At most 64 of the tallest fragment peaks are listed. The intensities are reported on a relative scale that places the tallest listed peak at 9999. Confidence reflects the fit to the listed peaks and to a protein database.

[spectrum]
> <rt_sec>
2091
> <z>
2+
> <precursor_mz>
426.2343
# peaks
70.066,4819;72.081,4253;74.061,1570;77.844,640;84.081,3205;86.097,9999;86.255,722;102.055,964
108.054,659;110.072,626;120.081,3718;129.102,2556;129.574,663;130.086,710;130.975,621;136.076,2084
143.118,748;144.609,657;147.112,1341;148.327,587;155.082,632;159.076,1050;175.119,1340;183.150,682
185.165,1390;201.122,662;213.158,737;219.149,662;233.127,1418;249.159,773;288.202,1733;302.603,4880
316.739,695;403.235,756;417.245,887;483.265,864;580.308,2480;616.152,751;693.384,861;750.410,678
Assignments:
y1 +R	175.119
y2 +L	288.202
y3 +E	417.245
y4 +Y	580.308
y5 +L	693.384
y6 +G	750.410
b2 +TG	159.076
a1	74.061
immonium L/I	86.097
immonium E	102.055
immonium Y	136.076
Top candidate: TGLYELR
How sure: 99%
Chemical formula: C38H62N10O12; Error: -1.0 ppm; Matched intensity: 36%; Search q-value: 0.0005; Taxon: Aspergillus brasiliensis; Order taken from the database: none

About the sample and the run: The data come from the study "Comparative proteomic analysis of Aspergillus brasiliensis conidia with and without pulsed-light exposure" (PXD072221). Sample source (organism): Aspergillus brasiliensis CBS 101740. Sample conditions: strain: CBS 101740; material: conidia; treatment: untreated control; dose: 0 J/cm2. The protease here was trypsin. Mass spectrometer: Q Exactive HF.